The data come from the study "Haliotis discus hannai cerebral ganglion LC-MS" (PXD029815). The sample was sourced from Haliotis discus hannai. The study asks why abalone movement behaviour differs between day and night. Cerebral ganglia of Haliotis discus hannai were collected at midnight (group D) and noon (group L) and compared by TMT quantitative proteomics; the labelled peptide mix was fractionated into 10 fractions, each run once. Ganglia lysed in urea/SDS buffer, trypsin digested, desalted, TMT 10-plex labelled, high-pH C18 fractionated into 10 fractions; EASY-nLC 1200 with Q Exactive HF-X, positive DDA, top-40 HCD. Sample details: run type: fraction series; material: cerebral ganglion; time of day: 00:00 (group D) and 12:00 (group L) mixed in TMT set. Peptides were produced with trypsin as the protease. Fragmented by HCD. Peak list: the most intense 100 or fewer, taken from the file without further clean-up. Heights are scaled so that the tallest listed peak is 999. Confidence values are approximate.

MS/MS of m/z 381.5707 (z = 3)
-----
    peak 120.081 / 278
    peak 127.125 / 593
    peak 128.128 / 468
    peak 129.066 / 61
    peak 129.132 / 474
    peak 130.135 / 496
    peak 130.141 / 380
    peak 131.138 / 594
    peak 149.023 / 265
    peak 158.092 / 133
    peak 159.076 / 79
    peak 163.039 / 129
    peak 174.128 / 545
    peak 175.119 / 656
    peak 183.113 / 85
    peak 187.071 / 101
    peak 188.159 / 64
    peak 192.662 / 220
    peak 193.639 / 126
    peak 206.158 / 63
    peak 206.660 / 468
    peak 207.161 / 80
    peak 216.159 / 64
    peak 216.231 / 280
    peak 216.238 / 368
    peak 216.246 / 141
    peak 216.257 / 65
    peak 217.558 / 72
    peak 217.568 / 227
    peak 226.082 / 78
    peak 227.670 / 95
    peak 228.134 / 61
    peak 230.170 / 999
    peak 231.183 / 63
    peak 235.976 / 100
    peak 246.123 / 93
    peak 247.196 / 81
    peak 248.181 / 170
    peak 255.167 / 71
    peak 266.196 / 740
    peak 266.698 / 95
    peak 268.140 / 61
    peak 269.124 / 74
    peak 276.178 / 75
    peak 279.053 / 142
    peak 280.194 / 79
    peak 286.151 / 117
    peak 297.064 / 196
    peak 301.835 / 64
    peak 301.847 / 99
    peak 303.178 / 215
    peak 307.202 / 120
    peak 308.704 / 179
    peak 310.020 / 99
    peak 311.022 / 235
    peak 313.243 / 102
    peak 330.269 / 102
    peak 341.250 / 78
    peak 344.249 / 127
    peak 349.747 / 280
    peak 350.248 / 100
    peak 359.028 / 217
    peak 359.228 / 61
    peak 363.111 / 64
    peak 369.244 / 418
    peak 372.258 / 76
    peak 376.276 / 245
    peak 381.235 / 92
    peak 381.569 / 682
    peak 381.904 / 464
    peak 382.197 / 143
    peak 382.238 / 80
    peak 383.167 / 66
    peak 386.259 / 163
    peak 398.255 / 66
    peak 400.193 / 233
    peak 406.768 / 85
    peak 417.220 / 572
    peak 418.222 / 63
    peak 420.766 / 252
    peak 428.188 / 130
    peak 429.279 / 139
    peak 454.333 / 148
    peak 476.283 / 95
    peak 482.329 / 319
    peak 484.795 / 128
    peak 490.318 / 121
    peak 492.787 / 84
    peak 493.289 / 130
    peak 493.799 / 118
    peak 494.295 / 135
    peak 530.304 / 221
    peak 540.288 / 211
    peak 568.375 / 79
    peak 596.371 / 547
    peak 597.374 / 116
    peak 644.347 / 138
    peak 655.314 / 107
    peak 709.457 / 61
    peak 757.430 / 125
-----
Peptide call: [TMT6plex]-RININQR, 0.99
Precursor mass error: +1.7 ppm; Share of listed intensity explained: 47%; Bond coverage: 6 of 6; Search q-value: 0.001; Source protein: Large ribosomal subunit protein uL4 (RPL4, A0A0H4PJQ9); Neutral mass: 1141.690 Da; Residues whose order the peaks leave open: none
Identified fragments:
intact tag: 230.170
prec^3+: 381.569
y1: 175.119
reporter: 131.138
reporter: 127.125
y3: 417.220
b3-NH3: 596.371
reporter: 130.135
reporter: 129.132
reporter: 128.128
prec^3+ 13C: 381.904
reporter: 130.141
b2-NH3: 482.329
b5^2+: 420.766
y3-NH3: 400.193
y4: 530.304
y2: 303.178
y5: 644.347
y1-NH3: 158.092
b6^2+: 484.795
b1^2+: 193.639
y6: 757.430
b3^2+: 307.202
y2-NH3: 286.151
b3-NH3 13C: 597.374
b6-NH3^2+: 476.283
prec^3+ 13C2: 382.238
y3 13C: 418.222
b4-NH3: 709.457